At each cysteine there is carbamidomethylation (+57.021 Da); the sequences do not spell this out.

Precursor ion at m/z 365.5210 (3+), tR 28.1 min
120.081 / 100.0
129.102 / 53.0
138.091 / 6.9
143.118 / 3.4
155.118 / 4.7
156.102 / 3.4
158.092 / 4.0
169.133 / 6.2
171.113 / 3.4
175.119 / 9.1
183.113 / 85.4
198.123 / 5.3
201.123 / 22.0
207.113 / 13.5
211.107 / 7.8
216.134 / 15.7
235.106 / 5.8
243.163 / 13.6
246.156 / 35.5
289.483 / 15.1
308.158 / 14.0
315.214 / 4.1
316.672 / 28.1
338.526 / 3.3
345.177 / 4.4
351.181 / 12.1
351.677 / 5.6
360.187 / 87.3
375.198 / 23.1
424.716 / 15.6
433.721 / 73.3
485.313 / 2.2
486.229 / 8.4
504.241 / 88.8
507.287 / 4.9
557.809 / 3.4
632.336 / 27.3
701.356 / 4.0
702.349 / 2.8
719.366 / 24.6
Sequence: Q[Deamidated]VFSKEEAR, probability 0.99
PTMs: deamidation on Q1
Molecular formula: C47H75N13O17
Precursor error: +0.7 ppm
Bond coverage: 7 of 8
Organism: Homo sapiens
Neutral mass: 1093.541 Da
Residues the ladder does not order: Q1-V2
Marked peaks: 175.119 is y1, 246.156 is y2, 375.198 is y3, 504.241 is y4, 632.336 is y5, 316.672 is y5 2+, 719.366 is y6, 360.187 is y6 2+, 433.721 is y7 2+, 289.483 is y7 3+, 158.092 is y1-NH3, 486.229 is y4-H2O, 308.158 is y5-NH3 2+, 701.356 is y6-H2O, 351.181 is y6-H2O 2+, 424.716 is y7-H2O 2+, 211.107 is b2-H2O, 702.349 is b6-H2O, 351.677 is b6-H2O 2+, 201.123 is a2, 198.123 is internal-SK-H2O, 207.113 is internal-FS-CO, 216.134 is internal-SK, 235.106 is internal-FS, 345.177 is internal-SKE, 120.081 is imm(F)

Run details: organism=Homo sapiens. Proteins were subjected to digestion with trypsin. Peptides were fragmented with HCD.